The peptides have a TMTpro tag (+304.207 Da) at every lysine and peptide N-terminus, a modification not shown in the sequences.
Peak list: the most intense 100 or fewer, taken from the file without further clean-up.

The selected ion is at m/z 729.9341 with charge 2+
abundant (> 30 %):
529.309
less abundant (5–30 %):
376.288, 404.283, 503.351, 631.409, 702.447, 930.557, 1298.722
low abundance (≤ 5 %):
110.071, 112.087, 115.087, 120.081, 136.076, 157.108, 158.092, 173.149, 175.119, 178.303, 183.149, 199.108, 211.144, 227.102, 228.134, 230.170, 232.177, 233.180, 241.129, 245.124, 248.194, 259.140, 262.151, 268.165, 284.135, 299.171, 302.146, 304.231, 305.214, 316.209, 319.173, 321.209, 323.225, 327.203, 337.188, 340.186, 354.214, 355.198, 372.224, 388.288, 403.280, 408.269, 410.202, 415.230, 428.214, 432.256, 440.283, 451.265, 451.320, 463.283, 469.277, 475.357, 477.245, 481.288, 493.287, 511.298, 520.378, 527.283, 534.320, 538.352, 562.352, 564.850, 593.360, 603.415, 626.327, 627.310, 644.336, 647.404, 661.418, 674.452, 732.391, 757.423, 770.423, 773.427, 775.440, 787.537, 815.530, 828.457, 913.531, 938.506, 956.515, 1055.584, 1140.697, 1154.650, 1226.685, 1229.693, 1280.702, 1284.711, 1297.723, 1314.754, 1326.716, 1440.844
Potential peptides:
1) VVQALDPLGSR: secure
Mods: only the fixed ones; Elemental formula: C58[13C]7H112N16[15N]2O19; Calculated mass: 1457.8527 Da; Precursor error: +0.7 ppm; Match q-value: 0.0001; Protein's organism: Mus musculus; Neutral mass: 1457.854 Da; Residues the ladder does not order: none
Explained peaks:
175.119	y1 +R
262.151	y2 +S
319.173	y3 +G
432.256	y4 +L
529.309	y5 +P
644.336	y6 +D
757.423	y7 +L
828.457	y8 +A
956.515	y9 +Q
1055.584	y10 +V
404.283	b1 +V
503.351	b2 +V
631.409	b3 +Q
702.447	b4 +A
815.530	b5 +L
930.557	b6 +D
1140.697	b8 +PL
157.108	y1-H2O
158.092	y1-NH3
245.124	y2-NH3
302.146	y3-NH3
415.230	y4-NH3
511.298	y5-H2O
626.327	y6-H2O
627.310	y6-NH3
938.506	y9-H2O
913.531	b6-NH3
376.288	a1
475.357	a2
603.415	a3
674.452	a4
787.537	a5
183.149	PL-CO internal
211.144	PL internal
228.134	VQ internal
268.165	PLG internal
299.171	VQA internal
355.198	PLGS internal
428.214	QALD internal
112.087	immonium R-NH3
305.214	cleaved tag

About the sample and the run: The sample under study is from Mus musculus. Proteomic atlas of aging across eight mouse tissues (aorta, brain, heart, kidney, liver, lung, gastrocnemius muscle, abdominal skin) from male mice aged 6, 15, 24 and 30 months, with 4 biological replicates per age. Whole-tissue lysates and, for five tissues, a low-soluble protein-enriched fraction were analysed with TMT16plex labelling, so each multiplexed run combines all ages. The sample: strain: C57BL/6J; genotype: wild type; mixed in run: ages 6, 15, 24 and 30 months. Digested with trypsin. These spectra were measured on Orbitrap Fusion Lumos.